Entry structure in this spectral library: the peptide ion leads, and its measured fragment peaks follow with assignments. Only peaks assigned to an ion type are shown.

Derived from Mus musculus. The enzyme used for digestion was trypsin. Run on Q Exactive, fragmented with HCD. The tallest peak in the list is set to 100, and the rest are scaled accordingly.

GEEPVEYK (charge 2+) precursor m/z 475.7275
(70.066, 43) "Imm-P"
(72.082, 29) "Imm-V"
(84.045, 17) "Imm-E-18"
(84.082, 39) "Imm-K-17"
(102.056, 32) "Imm-E"
(129.103, 45) "y(1)-18"
(130.087, 26) "y(1)-17"
(136.076, 20) "Imm-Y"
(147.113, 45) "y(1)"
(159.077, 84) "a(2)"
(187.072, 100) "b(2)"
(292.167, 3) "y(2)-18"
(310.177, 33) "y(2)"
(318.174, 16) "y(5)(2+)"
(326.172, 16) "int. EPV"
(421.209, 16) "y(3)-18"
(439.220, 19) "y(3)"
(489.236, 6) "int. PVEY"
(538.288, 7) "y(4)"
(635.341, 54) "y(5)"
(746.378, 11) "y(6)-18"
(764.384, 13) "y(6)"
Probability: 0.99

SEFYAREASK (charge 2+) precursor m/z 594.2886
(84.045, 2) "Imm-E-18"
(84.082, 32) "Imm-K-17"
(101.108, 2) "Imm-K"
(102.056, 7) "Imm-E"
(120.081, 54) "Imm-F"
(129.103, 30) "y(1)-18"
(130.087, 27) "y(1)-17"
(136.076, 8) "Imm-Y"
(147.113, 47) "y(1)"
(189.087, 75) "a(2)"
(199.072, 2) "b(2)-18"
(216.135, 10) "y(2)-18"
(217.083, 100) "b(2)"
(234.146, 29) "y(2)"
(283.145, 10) "int. FY-28"
(305.183, 13) "y(3)"
(311.140, 2) "int. FY"
(364.151, 22) "b(3)"
(412.718, 7) "y(7)(2+)"
(413.219, 7) "y(7)(2+) isotope"
(416.215, 2) "y(4)-18"
(434.226, 5) "y(4)"
(477.247, 5) "y(8)-18(2+)"
(477.742, 7) "y(8)-17(2+)"
(486.252, 79) "y(8)(2+)"
(527.216, 1) "b(4)"
(541.768, 7) "y(9)-18(2+)"
(550.775, 15) "y(9)(2+)"
(585.285, 18) "precursor-18(2+)"
(590.326, 10) "y(5)"
(643.352, 7) "y(6)-18"
(644.343, 6) "y(6)-17"
(661.365, 43) "y(6)"
(754.354, 2) "b(6)"
(806.420, 7) "y(7)-18"
(807.398, 5) "y(7)-17"
(824.428, 55) "y(7)"
(883.392, 11) "b(7)"
(953.495, 8) "y(8)-18"
(971.497, 54) "y(8)"
(1013.473, 5) "a(9)"
(1041.465, 22) "b(9)"
Probability: 0.99

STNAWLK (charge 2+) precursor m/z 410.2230
(60.045, 74) "a(1)"
(74.061, 43) "Imm-T"
(84.082, 78) "Imm-K-17"
(86.097, 100) "Imm-L/I"
(87.056, 33) "Imm-N"
(129.103, 67) "y(1)-18"
(130.087, 65) "y(1)-17"
(147.113, 90) "y(1)"
(159.092, 45) "Imm-W"
(161.093, 94) "a(2)"
(171.077, 20) "b(2)-18"
(189.087, 69) "b(2)"
(242.187, 3) "y(2)-18"
(260.198, 40) "y(2)"
(285.121, 3) "b(3)-18"
(303.131, 2) "b(3)"
(358.192, 3) "y(6)-17(2+)"
(366.707, 7) "y(6)(2+)"
(372.166, 31) "int. NAW"
(401.219, 19) "precursor-18(2+)"
(446.279, 16) "y(3)"
(485.250, 7) "int. NAWL"
(517.314, 22) "y(4)"
(614.333, 4) "y(5)-17"
(631.357, 23) "y(5)"
Probability: 0.99

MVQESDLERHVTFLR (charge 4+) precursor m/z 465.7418
(175.119, 20) "y(1)"
(203.122, 100) "a(2)"
(231.117, 17) "b(2)"
(390.895, 8) "y(9)(3+)"
(435.272, 23) "y(3)"
(458.245, 7) "y(11)(3+)"
(529.301, 19) "y(8)(2+)"
(536.321, 54) "y(4)"
(585.840, 46) "y(9)(2+)"
(635.384, 9) "y(5)"
(643.361, 18) "y(10)(2+)"
(678.355, 7) "y(11)-17(2+)"
(686.872, 64) "y(11)(2+)"
(742.390, 10) "y(12)-18(2+)"
(751.393, 62) "y(12)(2+)"
(772.449, 8) "y(6)"
(806.916, 18) "y(13)-17(2+)"
(815.421, 10) "y(13)(2+)"
Probability: 0.99

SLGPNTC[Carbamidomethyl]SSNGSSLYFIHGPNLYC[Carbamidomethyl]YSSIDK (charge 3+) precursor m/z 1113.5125
(262.141, 20) "y(2)"
(269.125, 17) "int. GPN"
(313.151, 13) "int. PNT"
(370.173, 15) "int. GPNT"
(375.224, 14) "y(3)"
(452.217, 7) "b(5)-17"
(462.257, 14) "y(4)"
(549.290, 14) "y(5)"
(552.281, 14) "b(6)-18"
(553.264, 14) "b(6)-17"
(570.292, 5) "b(6)"
(777.361, 41) "y(13)(2+)"
(833.894, 16) "y(14)(2+)"
(872.378, 14) "y(7)"
(907.435, 23) "y(15)(2+)"
(952.932, 5) "b(18)-18(2+)"
(988.970, 17) "y(16)(2+)"
(990.457, 8) "b(19)(2+)"
(1027.794, 65) "y(27)(3+)"
(1035.449, 30) "y(8)"
(1046.808, 100) "y(28)(3+)"
(1084.503, 5) "y(29)(3+)"
(1089.026, 15) "y(18)(2+)"
(1107.517, 16) "precursor-18(3+)"
(1132.530, 6) "y(19)(2+)"
(1133.037, 13) "y(19)(2+) isotope"
(1161.055, 43) "y(20)(2+)"
(1218.074, 29) "y(21)(2+)"
(1261.597, 45) "y(22)(2+)"
(1296.600, 4) "y(23)-17(2+)"
(1305.110, 88) "y(23)(2+)"
(1359.634, 37) "y(11)"
(1376.611, 18) "y(24)-17(2+)"
(1385.126, 86) "y(24)(2+)"
(1398.637, 6) "y(12)-18"
(1416.647, 78) "y(12)"
(1427.144, 16) "y(25)-17(2+)"
(1435.649, 53) "y(25)(2+)"
(1492.664, 14) "y(26)(2+)"
(1541.199, 12) "y(27)(2+)"
(1553.714, 47) "y(13)"
(1569.708, 18) "y(28)(2+)"
(1666.784, 8) "y(14)"
(1813.861, 7) "y(15)"
Probability: 0.99